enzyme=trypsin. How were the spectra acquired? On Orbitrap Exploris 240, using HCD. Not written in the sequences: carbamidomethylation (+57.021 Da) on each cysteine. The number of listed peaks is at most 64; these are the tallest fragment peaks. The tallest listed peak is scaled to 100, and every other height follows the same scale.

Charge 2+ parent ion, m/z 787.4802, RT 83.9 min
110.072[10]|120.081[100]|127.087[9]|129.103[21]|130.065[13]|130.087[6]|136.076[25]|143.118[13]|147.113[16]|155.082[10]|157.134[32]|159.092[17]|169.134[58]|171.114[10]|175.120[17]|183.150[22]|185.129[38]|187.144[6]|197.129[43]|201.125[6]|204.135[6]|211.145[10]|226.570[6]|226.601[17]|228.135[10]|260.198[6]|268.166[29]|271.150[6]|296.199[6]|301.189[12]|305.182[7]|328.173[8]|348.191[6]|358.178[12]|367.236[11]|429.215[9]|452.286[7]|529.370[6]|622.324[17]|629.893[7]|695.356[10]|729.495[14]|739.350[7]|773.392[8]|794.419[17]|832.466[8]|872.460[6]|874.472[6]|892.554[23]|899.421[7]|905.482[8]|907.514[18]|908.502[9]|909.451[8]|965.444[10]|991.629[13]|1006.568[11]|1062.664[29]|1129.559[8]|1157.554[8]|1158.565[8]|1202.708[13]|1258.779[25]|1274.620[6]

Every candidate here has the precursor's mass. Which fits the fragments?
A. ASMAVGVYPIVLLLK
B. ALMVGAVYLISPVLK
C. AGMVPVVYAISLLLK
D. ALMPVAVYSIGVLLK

Answer: D
Totals of matched b and y ions: 2 for A, 5 for B, 2 for C and 10 for D.

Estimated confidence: 0.99
Ion assignments:
- y1, 147.113
- y2, 260.198
- y5, 529.370
- y7, 729.495
- y8, 892.554
- y9, 991.629
- y10, 1062.664
- y12, 1258.779
- y12^2+, 629.893
- b2, 185.129
- y1-18, 129.103
- y1-17, 130.087
- a2, 157.134
- int(PVA), 268.166
- int(MPV), 328.173
- int(PVAV), 367.236
- imm. Y, 136.076